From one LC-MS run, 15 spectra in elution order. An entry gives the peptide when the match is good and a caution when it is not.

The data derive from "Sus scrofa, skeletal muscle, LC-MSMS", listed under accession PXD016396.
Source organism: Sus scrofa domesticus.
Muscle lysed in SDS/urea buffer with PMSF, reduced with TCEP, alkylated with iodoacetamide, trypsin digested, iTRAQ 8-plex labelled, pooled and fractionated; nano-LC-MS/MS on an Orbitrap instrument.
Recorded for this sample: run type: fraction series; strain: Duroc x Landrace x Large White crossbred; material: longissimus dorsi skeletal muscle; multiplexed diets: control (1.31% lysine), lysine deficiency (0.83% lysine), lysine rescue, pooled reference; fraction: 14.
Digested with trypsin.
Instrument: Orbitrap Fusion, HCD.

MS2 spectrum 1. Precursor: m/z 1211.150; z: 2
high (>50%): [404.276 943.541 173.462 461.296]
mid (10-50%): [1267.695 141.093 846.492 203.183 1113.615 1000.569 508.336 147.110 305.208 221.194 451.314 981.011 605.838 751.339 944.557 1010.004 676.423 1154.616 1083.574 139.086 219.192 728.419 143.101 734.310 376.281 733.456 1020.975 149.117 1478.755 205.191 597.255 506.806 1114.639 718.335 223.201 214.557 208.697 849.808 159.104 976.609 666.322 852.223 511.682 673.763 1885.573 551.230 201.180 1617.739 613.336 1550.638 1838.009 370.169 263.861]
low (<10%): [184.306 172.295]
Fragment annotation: cleaved tag at 305.21; a(1) at 376.28; b(1) at 404.28; y(1) at 451.31; b(2) at 461.30; y(2) at 508.34; y(10) 2+ at 605.84; y(4) at 676.42; b(5) at 728.42; y(5) at 733.46; y(6) at 846.49; y(7) at 943.54; y(19) 2+ at 981.01; y(8) at 1000.57; b(9) at 1083.57; y(9) at 1113.62; b(10) at 1154.62; y(11) at 1267.70; b(14) at 1478.76
Call: [+304.2054]-VGPP[+15.9949]GPSGNAGPP[+15.9949]GPP[+15.9949]GPAGK[+304.2054]
Certainty: 0.70

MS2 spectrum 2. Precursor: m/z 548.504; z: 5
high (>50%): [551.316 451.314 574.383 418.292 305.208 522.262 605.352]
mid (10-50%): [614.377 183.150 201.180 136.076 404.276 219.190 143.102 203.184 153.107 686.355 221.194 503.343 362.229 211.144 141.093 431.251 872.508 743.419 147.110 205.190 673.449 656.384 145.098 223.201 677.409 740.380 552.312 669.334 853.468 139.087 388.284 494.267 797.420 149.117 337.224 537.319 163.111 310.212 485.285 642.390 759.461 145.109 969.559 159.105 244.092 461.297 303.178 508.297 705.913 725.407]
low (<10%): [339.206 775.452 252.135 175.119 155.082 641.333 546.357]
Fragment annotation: imm Y at 136.08; internal-AGD at 244.09; cleaved tag at 305.21; internal-PIV at 310.21; b(1) at 362.23; y(1) at 451.31; a(2) at 494.27; b(2) at 522.26; b(4) 2+ at 551.32; y(2) at 614.38; a(3) at 641.33; b(6) 2+ at 656.38; b(3) at 669.33; b(7) 2+ at 705.91; y(3)-H2O at 725.41; y(3) at 743.42
Call: [+304.2054]-GC[+57.0215]FK[+304.2054]PIVAGDQNVEYK[+304.2054] as its M+1 isotope
Certainty: 0.60
Other candidates: [+304.2054]-GC[+57.0215]FK[+304.2054]PIVAGDQN[+0.9840]VEYK[+304.2054] (0.30); [+304.2054]-GC[+57.0215]FK[+304.2054]PIVAGDQ[+0.9840]NVEYK[+304.2054] (0.10)
Deamidation and a 13C precursor both add about 1 Da.

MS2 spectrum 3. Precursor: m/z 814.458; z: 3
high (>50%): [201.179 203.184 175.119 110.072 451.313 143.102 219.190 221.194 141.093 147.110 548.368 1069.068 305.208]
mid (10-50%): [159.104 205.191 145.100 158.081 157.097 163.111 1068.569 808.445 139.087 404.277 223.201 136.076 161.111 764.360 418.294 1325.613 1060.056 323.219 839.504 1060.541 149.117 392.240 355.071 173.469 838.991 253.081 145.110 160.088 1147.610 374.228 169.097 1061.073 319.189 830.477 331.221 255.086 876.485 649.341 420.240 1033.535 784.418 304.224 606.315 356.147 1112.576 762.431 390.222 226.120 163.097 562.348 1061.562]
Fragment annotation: y(1) at 175.12; y(2) at 331.22; b(1) at 392.24; b(3) at 649.34; b(4) at 764.36; precursor-NH3 3+ at 808.45; y(11)-NH3 2+ at 830.48; y(11) 2+ at 838.99
Call: [+304.2054]-SQEDLK[+304.2054]EQLAMVERR as its M+1 isotope
Certainty: 0.60

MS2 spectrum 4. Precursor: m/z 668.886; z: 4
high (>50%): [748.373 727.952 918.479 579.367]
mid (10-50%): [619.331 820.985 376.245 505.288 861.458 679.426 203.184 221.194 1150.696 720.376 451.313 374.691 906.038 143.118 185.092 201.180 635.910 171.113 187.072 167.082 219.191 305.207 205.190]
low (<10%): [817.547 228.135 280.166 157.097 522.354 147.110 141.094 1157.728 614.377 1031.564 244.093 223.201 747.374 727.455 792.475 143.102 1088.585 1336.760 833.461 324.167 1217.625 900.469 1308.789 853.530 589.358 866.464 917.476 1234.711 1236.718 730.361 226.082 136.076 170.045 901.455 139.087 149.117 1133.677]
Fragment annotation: internal-IG-CO at 143.12; internal-PS-CO at 157.10; internal-PS-H2O at 167.08; internal-IG at 171.11; internal-PS at 185.09; internal-GE at 187.07; internal-EN-H2O at 226.08; internal-GIG at 228.14; internal-EN at 244.09; b(1) at 376.25; y(1) at 451.31; b(2) at 505.29; y(2) at 522.35; y(8) 2+ at 579.37; b(3) at 619.33; y(9) 2+ at 635.91; y(10) 2+ at 679.43; a(4) at 720.38; y(11) 2+ at 727.95; b(4)-H2O at 730.36; b(4) at 748.37; y(12) 2+ at 792.48; y(5) at 817.55; y(13) 2+ at 820.99; a(5) at 833.46; b(5) at 861.46; b(6)-H2O at 900.47; b(6)-NH3 at 901.46; y(15) 2+ at 906.04; b(6) at 918.48; b(7) at 1031.56; b(8) at 1088.59; y(8) at 1157.73; b(9) at 1217.63
Call: [+304.2054]-AENEIGIGEPSLPSRPVVAK[+304.2054] as its M+1 isotope
Certainty: 0.99

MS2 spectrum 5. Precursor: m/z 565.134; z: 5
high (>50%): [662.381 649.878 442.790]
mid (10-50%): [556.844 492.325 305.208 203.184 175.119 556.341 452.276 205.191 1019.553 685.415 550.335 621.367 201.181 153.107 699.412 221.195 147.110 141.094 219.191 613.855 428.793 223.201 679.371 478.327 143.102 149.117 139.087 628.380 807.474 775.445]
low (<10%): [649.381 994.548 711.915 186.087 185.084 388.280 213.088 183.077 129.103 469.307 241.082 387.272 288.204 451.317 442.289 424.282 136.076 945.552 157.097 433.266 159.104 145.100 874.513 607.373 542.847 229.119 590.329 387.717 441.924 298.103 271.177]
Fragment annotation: internal-GV-CO at 129.10; imm Y at 136.08; internal-GV at 157.10; y(1) at 175.12; internal-PD at 213.09; internal-VE at 229.12; y(2)-NH3 at 271.18; y(2) at 288.20; y(3) at 387.27; a(1) at 424.28; y(8) 3+ at 441.92; b(2) 2+ at 442.79; b(1) at 452.28; b(3) 2+ at 492.33; y(4) at 550.34; y(6) 2+ at 556.34; b(4) 2+ at 556.84; y(7) 2+ at 613.86; b(5) 2+ at 621.37; b(6) 2+ at 649.88; y(8) 2+ at 662.38; y(5) at 679.37; b(7) 2+ at 699.41; y(9) 2+ at 711.92
Call: [+304.2054]-FK[+304.2054]VEEGVVPDK[+304.2054]EYVLR as its M+2 isotope
Certainty: 0.99

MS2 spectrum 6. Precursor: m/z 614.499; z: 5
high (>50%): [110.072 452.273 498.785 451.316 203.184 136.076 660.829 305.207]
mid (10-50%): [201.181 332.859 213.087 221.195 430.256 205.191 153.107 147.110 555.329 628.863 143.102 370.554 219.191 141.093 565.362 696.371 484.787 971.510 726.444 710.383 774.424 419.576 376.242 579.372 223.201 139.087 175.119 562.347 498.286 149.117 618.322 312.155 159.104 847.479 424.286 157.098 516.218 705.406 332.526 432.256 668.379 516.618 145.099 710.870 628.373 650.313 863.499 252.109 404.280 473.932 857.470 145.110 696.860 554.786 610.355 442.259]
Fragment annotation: imm H at 110.07; imm Y at 136.08; internal-PDV at 312.16; a(1) at 424.29; y(4) 2+ at 432.26; y(1) at 451.32; b(1) at 452.27; b(6) 2+ at 554.79; y(2)-NH3 at 562.35; b(2) at 565.36; y(2) at 579.37; y(8) 2+ at 650.31; b(8) 2+ at 660.83; y(3) at 726.44; b(4) at 857.47; y(4) at 863.50; b(5) at 971.51
Call: [+304.2054]-FIYENHPDVFSDSSM[+15.9949]DHFQK[+304.2054] as its M+1 isotope
Certainty: 0.99

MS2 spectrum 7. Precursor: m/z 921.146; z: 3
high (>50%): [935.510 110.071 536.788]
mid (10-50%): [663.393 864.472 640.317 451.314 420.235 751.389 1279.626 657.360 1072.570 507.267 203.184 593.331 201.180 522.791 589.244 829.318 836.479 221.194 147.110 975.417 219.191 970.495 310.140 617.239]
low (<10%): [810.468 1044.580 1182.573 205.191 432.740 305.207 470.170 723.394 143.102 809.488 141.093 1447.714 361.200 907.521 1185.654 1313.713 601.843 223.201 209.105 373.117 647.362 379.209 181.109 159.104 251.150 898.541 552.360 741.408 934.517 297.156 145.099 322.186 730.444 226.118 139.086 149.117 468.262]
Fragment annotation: imm H at 110.07; internal-QP at 226.12; internal-HI at 251.15; internal-QPA at 297.16; internal-PPD at 310.14; internal-IAH at 322.19; internal-PDC[+57.0215] at 373.12; internal-HIQ at 379.21; b(1) at 420.24; y(1) at 451.31; internal-PPDC[+57.0215] at 470.17; b(2) at 507.27; b(7) 2+ at 536.79; b(8) 2+ at 593.33; internal-PPDC[+57.0215]F at 617.24; y(8) 2+ at 640.32; b(9) 2+ at 657.36; y(3) at 663.39; a(4) at 723.39; b(11) 2+ at 741.41; b(4) at 751.39; y(4) at 810.47; a(5) at 836.48; b(5) at 864.47; a(6) at 907.52; b(6) at 935.51; y(5) at 970.50; a(7) at 1044.58; b(7) at 1072.57; y(7) at 1182.57; b(8) at 1185.65; y(8) at 1279.63; b(9) at 1313.71; y(10) at 1447.71
Call: [+304.2054]-DSPFIAHIQPAPPDC[+57.0215]FPDK[+304.2054] as its M+1 isotope
Certainty: 0.99

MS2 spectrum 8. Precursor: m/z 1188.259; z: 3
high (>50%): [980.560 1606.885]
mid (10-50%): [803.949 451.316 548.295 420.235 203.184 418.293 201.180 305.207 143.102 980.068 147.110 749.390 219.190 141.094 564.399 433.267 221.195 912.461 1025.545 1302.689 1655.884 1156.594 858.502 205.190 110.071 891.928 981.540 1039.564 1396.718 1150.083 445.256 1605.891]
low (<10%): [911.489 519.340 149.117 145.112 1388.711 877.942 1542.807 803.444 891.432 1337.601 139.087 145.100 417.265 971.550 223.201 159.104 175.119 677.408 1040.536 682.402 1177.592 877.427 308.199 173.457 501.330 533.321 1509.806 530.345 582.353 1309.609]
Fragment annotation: imm H at 110.07; b(1) at 433.27; y(1) at 451.32; b(2) at 548.30; b(12) 2+ at 891.43; b(12) 2+ M+1 at 891.93; b(5) at 911.49; y(5) at 981.54; b(6) at 1040.54; b(7) at 1177.59; a(8) at 1309.61; b(8) at 1337.60
Call: [+304.2054]-QN[+0.9840]YLSEHC[+57.0215]PPLHLPGSMSEVQELC[+57.0215]K[+304.2054]
Certainty: 0.75

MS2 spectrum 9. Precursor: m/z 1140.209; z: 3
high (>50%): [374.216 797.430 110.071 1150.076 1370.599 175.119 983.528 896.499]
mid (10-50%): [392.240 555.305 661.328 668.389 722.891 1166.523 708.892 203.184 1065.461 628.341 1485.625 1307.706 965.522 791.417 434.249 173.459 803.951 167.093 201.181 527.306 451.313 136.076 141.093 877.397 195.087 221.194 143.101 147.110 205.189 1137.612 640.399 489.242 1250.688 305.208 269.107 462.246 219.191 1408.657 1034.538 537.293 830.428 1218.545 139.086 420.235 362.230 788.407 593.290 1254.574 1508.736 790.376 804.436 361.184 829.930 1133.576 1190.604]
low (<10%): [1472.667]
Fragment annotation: imm H at 110.07; imm Y at 136.08; internal-GH-CO at 167.09; y(1) at 175.12; internal-GH at 195.09; internal-HM at 269.11; y(3) at 374.22; b(1) at 392.24; internal-PGLGH at 462.25; y(4) at 489.24; a(2) at 527.31; b(2)-H2O at 537.29; b(2) at 555.31; internal-PGLGHM at 593.29; a(3) at 640.40; y(6) at 661.33; b(3) at 668.39; b(11) 2+ at 722.89; b(12) 2+ at 788.41; y(7) at 790.38; b(4) at 797.43; b(13)-H2O 2+ at 829.93; b(13)-H2O 2+ M+1 at 830.43; y(8) at 877.40; b(5) at 896.50; b(6)-H2O at 965.52; b(6) at 983.53; y(10) at 1065.46; b(8) at 1137.61; y(11) at 1166.52; b(9) at 1250.69; b(10) at 1307.71; y(13) at 1370.60; y(14) at 1485.63
Call: [+304.2054]-SYIEVSPGLGHMTQQN[+0.9840]GFTGMSETADAQR as its M+1 isotope
Certainty: 0.85
Other candidates: [+304.2054]-SYIEVSPGLGHMTQQNGFTGMSETADAQR as its M+2 isotope (0.05)
Deamidation and a 13C precursor both add about 1 Da.

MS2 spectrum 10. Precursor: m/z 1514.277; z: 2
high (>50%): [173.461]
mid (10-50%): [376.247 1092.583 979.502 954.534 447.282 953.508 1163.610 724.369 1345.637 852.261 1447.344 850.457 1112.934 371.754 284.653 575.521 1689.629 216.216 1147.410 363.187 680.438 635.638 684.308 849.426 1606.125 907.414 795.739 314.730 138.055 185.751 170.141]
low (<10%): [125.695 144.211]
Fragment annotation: b(1) at 376.25; b(2) at 447.28; b(6) at 850.46; y(9) at 953.51; b(7) at 979.50; b(8) at 1092.58; b(9) at 1163.61
Call: [+304.2054]-AASSTQELAPEGPATMLNGQGLQTPPR as its M+1 isotope
Certainty: 0.60
Other candidates: [+304.2054]-AASSTQELAPEGPATMLN[+0.9840]GQGLQTPPR (0.30)
Deamidation and a 13C precursor both add about 1 Da.

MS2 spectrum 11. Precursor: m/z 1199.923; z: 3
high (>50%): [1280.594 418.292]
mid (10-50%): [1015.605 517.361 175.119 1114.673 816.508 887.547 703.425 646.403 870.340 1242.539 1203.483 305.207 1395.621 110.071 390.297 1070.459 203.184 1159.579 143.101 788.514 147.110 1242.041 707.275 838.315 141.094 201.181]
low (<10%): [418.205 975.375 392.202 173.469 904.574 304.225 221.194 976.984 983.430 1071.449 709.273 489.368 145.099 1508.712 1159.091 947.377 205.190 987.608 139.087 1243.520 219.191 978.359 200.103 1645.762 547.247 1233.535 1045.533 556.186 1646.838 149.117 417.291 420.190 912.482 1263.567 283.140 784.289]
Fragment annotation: imm H at 110.07; y(1) at 175.12; internal-AQ at 200.10; a(1) at 390.30; y(3) at 418.21; b(1) at 418.29; a(2) at 489.37; b(2) at 517.36; y(4) at 547.25; internal-HC[+57.0215]EE at 556.19; b(3) at 646.40; b(4) at 703.43; y(5) at 707.28; a(5) at 788.51; b(5) at 816.51; y(6) at 870.34; b(6) at 887.55; b(14) 2+ at 912.48; b(15) 2+ at 976.98; y(7) at 983.43; a(7) at 987.61; b(7) at 1015.61; b(16) 2+ at 1045.53; y(8) at 1070.46; b(8) at 1114.67; b(18) 2+ at 1159.58; y(20)-H2O 2+ at 1233.54; y(20) 2+ at 1242.54; y(10)-NH3 at 1263.57; y(10) at 1280.59; y(11) at 1395.62; y(12) at 1508.71; y(13) at 1645.76
Call: [+304.2054]-LVEGLAQVPQ[+0.9840]GHC[+57.0215]EEHLDPLSIYC[+57.0215]EQDR
Certainty: 0.60
Other candidates: [+304.2054]-LVEGLAQVPQGHC[+57.0215]EEHLDPLSIYC[+57.0215]EQDR as its M+1 isotope (0.30)
Deamidation and a 13C precursor both add about 1 Da.

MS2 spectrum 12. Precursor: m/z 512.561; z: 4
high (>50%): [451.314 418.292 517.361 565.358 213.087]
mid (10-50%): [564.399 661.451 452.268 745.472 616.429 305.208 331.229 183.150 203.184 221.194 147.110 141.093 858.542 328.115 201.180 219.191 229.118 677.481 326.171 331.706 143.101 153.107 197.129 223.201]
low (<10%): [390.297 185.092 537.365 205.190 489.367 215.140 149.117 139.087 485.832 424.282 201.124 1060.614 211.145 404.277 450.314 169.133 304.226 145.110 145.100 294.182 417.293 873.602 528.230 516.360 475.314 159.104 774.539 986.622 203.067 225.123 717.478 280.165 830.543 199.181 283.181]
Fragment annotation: internal-LP-CO at 183.15; internal-DP-CO at 185.09; internal-IS at 201.12; internal-SD at 203.07; internal-LP at 211.15; internal-DP at 213.09; internal-VE at 229.12; internal-PDL at 326.17; internal-DPD at 328.12; y(3) 2+ at 331.23; a(1) at 390.30; b(1) at 418.29; y(1) at 451.31; a(2) at 489.37; b(2) at 517.36; y(2) at 564.40; b(3) at 616.43; y(3) at 661.45; a(4) at 717.48; b(4) at 745.47; y(4) at 774.54; y(6) at 986.62; b(7) at 1060.61
Call: [+304.2054]-LVVEISDPDLPLK[+304.2054] as its M+1 isotope
Certainty: 0.99

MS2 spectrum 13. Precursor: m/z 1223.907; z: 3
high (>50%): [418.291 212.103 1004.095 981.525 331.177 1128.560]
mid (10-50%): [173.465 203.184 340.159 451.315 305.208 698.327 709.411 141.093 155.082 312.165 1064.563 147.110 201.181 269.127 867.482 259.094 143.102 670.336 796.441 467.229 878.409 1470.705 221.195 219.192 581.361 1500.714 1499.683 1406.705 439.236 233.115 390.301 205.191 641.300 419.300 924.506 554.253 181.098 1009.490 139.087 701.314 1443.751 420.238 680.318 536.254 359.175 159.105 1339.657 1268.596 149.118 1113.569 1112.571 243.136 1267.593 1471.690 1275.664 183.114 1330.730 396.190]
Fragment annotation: internal-PGG at 212.10; y(2) at 233.12; cleaved tag at 305.21; internal-PGGGA at 340.16; a(1) at 390.30; b(1) at 418.29; b(2) at 581.36; b(3) at 709.41; b(4) at 796.44; b(5) at 867.48; b(6) at 924.51; b(7) at 981.53; b(8)-CH4SO at 1064.56; b(8) at 1128.56; b(11)-CH4SO at 1275.66; b(11) at 1339.66; b(12)-CH4SO at 1406.71; b(12) at 1470.71; y(16) at 1499.68
Call: [+304.2054]-LYQSAGGM[+15.9949]PGGMPGGFPGGGAPPSGGASSGPTIEEVD as its M+3 isotope
Certainty: 0.65
Other candidates: [+304.2054]-LYQSAGGMP[+15.9949]GGMPGGFPGGGAPPSGGASSGPTIEEVD as its M+3 isotope (0.25)
These differ only in where the modification sits.

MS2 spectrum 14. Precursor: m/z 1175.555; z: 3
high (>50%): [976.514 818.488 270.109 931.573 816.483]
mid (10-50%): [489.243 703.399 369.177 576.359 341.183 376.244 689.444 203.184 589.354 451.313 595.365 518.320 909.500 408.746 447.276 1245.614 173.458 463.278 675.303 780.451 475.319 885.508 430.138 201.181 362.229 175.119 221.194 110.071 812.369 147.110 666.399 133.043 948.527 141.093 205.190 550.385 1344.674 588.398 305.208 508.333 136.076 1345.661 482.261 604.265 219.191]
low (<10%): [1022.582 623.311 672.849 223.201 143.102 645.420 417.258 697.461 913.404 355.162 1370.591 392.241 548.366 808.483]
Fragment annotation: imm H at 110.07; imm C(cam) at 133.04; imm Y at 136.08; y(1) at 175.12; internal-PGD at 270.11; cleaved tag at 305.21; internal-PGDV at 369.18; b(1) at 376.24; internal-C[+57.0215]PGD at 430.14; internal-PGDVI at 482.26; y(4) at 489.24; b(3) at 518.32; b(4) at 589.35; y(5) at 604.27; y(6) at 675.30; b(5) at 703.40; y(7) at 812.37; b(6) at 816.48; y(8) at 913.40; b(7) at 976.51; b(10) at 1245.61; b(11) at 1344.67; y(13)-CH4SO at 1370.59
Call: [+304.2054]-AAAANLC[+57.0215]PGDVILAIDGYGTESM[+15.9949]THADAQDR as its M+1 isotope
Certainty: 0.90

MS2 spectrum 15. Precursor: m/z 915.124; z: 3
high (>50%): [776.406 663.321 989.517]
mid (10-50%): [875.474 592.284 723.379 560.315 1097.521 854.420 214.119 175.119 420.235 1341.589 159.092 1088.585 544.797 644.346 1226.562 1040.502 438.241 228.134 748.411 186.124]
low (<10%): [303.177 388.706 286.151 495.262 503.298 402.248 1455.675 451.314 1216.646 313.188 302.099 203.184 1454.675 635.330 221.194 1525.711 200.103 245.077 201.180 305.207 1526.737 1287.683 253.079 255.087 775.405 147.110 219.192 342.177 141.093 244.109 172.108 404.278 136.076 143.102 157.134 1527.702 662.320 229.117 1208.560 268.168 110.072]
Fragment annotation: imm Y at 136.08; imm W at 159.09; internal-QA-CO at 172.11; y(1) at 175.12; internal-VN-CO at 186.12; internal-QA at 200.10; internal-VN at 214.12; internal-VQ at 228.13; internal-ID at 229.12; internal-GW at 244.11; internal-DE at 245.08; y(2)-NH3 at 286.15; internal-DEG at 302.10; y(2) at 303.18; internal-VNV at 313.19; internal-NVQ at 342.18; y(3) at 402.25; b(1) at 420.24; y(4) at 503.30; y(5) at 560.32; b(3) at 592.28; a(4) at 635.33; b(4) at 663.32; y(6) at 723.38; a(5) at 748.41; b(5) at 776.41; y(7) at 854.42; b(6) at 875.47; b(7) at 989.52; y(8) at 1040.50; b(8) at 1088.59; y(9) at 1097.52; y(10)-H2O at 1208.56; b(9) at 1216.65; y(10) at 1226.56; b(10) at 1287.68; y(11) at 1341.59; y(12) at 1454.68; y(12) M+1 at 1455.68; y(13) at 1525.71
Call: [+304.2054]-DGDAIVNVQAIDEGWMYGTVQR as its M+2 isotope
Certainty: 0.99